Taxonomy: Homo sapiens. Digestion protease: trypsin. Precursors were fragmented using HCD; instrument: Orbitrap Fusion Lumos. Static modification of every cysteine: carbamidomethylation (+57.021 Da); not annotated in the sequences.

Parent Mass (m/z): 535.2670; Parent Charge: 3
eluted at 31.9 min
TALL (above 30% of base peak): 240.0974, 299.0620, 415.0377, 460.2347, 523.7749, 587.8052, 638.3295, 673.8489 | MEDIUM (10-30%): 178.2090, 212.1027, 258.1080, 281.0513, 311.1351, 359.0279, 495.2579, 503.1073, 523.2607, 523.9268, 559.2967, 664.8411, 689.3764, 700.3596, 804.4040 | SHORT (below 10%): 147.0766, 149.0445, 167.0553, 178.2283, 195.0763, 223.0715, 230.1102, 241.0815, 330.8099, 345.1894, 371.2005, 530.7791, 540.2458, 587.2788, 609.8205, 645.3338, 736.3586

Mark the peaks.
y4 (460.23), y6 +TK (689.38), y6++ (345.19), y7 +D (804.40), y8++ +K[GG] (523.77), y9++ +A (559.30), y10++ +G (587.81), y11++ +T (638.33), y12++ +A (673.85), b2 +EQ (258.11), y12-H2O++ (664.84), b2-H2O (240.10), b2-NH3 (241.08), b3-H2O (311.14), b6-H2O (540.25), a2 (230.11)

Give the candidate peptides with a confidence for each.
{"EQATGAK[GG]DTKPMGR": 0.99}